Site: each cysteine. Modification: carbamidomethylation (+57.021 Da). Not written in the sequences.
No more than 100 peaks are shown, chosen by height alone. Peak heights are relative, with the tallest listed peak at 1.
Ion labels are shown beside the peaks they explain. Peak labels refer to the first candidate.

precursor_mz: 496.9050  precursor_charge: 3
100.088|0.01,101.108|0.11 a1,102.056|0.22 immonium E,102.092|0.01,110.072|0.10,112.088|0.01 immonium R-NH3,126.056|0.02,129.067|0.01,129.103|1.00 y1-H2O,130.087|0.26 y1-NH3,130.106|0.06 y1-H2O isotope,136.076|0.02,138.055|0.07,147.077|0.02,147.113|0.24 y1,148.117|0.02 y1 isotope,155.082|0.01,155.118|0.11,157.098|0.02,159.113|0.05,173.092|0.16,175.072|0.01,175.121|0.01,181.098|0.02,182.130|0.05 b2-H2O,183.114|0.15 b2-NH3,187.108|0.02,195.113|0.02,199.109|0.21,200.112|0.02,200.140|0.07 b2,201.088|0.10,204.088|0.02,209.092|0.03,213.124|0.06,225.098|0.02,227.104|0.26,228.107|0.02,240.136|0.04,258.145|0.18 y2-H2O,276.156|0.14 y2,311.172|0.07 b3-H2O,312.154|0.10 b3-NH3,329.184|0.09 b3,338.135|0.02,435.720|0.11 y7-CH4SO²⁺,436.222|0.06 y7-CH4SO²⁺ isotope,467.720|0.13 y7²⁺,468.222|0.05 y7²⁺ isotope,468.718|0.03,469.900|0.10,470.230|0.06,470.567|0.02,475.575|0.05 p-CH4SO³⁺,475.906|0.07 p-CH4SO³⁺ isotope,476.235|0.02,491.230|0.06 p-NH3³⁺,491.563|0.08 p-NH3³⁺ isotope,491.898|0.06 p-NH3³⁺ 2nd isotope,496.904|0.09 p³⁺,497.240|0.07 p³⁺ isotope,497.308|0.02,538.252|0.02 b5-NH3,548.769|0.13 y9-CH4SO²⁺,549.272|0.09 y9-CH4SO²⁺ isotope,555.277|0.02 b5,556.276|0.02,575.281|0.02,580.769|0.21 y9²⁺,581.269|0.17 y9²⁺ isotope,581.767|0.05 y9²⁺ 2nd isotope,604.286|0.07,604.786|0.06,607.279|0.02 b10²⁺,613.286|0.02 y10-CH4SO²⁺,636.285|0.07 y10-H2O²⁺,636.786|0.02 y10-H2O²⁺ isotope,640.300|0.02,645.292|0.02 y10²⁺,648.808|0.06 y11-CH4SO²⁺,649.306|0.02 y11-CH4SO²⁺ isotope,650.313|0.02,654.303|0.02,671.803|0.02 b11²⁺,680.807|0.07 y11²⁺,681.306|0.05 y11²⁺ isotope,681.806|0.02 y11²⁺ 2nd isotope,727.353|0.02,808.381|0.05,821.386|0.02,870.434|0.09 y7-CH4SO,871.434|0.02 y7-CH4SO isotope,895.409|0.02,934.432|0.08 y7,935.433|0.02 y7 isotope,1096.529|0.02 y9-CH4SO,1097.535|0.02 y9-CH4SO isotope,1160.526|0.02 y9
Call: KAEPEPM[Oxidation]REEEK, probability 0.99
Elemental formula: C61H101N17O24S; Calculated mass: 1487.6926 Da; Bond coverage: 6 of 11; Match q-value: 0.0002; From protein: SURP and G-patch domain-containing protein 2 (SUGP2, Q8IX01); Species: Homo sapiens

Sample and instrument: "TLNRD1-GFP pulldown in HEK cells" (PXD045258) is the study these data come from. This sample is of Homo sapiens origin. Sample conditions: strain: HEK293T; material: cell lysate; genotype: transient expression of GFP-TLNRD1; treatment: GFP-TLNRD1 bait; medium: DMEM with 10% fetal bovine serum; extract: GFP-Trap pulldown. Enzyme: trypsin. The spectra come from Orbitrap Fusion Lumos, and fragmentation was by HCD.